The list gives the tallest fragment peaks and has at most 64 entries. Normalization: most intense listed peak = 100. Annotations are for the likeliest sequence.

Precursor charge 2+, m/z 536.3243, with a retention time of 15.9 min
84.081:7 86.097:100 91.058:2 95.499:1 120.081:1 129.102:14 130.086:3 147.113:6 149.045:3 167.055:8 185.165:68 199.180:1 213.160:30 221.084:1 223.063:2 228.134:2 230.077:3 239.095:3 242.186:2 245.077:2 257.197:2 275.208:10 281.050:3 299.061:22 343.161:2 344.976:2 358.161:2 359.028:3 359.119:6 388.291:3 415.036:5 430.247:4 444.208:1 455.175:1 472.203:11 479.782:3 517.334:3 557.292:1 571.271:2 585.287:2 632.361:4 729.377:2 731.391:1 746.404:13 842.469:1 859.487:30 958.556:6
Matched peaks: 147.11 [y1+], 275.21 [y2+], 388.29 [y3+], 517.33 [y4+], 632.36 [y5+], 746.40 [y6+], 859.49 [y7+], 430.25 [y7++], 958.56 [y8+], 479.78 [y8++], 213.16 [b2+], 129.10 [y1-H2O+], 130.09 [y1-NH3+], 257.20 [y2-H2O+], 729.38 [y6-NH3+], 842.47 [y7-NH3+], 185.17 [a2+], 228.13 [IN internal], 230.08 [ND internal], 242.19 [IK internal], 245.08 [DE internal], 343.16 [IND internal], 358.16 [DEI internal], 359.12 [NDE internal], 472.20 [INDE internal], 84.08 [Imm-K-NH3], 86.10 [Imm-L/I]
Matches:
#1 IVINDEIKK | 99%
Mods: none | Molecular formula: C48H86N12O15 | Calculated monoisotopic mass: 1070.6336 Da | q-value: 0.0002 | Precursor neutral mass: 1070.634 Da

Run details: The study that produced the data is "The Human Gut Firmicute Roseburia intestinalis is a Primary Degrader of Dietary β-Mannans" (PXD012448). Sample origin: Roseburia intestinalis L1-82. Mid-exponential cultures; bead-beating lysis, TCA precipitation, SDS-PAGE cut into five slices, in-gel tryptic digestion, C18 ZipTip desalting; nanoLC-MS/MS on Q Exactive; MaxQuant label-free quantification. The sample: strain: L1-82; genome: PRJNA30005; medium: YCFA with 0.5% acetylated galactoglucomannan; time: mid-exponential phase. The peptides result from digestion with trypsin. The peptide ions were fragmented by HCD; the mass spectrometer was Q Exactive.